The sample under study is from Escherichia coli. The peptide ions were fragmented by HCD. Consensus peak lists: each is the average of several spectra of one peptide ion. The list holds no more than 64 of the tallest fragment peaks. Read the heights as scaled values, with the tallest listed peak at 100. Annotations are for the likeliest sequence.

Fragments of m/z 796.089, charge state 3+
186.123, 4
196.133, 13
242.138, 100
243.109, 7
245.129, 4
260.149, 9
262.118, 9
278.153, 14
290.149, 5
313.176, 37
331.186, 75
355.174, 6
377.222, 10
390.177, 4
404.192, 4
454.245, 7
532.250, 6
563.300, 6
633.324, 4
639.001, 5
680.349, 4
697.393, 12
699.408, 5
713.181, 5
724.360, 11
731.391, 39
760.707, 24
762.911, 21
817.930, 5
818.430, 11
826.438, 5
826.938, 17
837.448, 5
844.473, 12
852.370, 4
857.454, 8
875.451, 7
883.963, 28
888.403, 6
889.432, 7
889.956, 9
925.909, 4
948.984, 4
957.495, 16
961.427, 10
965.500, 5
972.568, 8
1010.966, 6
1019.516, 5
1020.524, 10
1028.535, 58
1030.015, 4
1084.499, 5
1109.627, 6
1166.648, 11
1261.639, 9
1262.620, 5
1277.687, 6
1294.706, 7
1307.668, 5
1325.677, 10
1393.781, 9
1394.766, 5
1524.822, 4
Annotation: {"y2 +MK": 278.15, "y3 +V": 377.22, "y4 +W": 563.30, "y6 +PA": 731.39, "y7 +L": 844.47, "y8 +K": 972.57, "y9 +H": 1109.63, "y10 +G": 1166.65, "y11 +Q": 1294.71, "y12 +V": 1393.78, "y12 2+": 697.39, "y13 +M": 1524.82, "y13 2+": 762.91, "y14 2+ +Q": 826.94, "y15 2+ +N": 883.96, "y16 2+ +F": 957.50, "y18 2+ +AA": 1028.54, "y11-NH3": 1277.69, "y14-NH3 2+": 818.43, "y15-NH3 2+": 875.45, "y16-NH3 2+": 948.98, "internal NQ": 243.11, "internal FN": 262.12, "internal AAF": 290.15, "internal PAW": 355.17, "internal FNQ": 390.18, "internal AAFN": 404.19, "internal PAWV": 454.25, "y12 iso1": 1394.77}
Leading candidate: TTKAAFNQMVQGHKLPAWVMK [0.99]
Calculated monoisotopic mass: 2385.2450 Da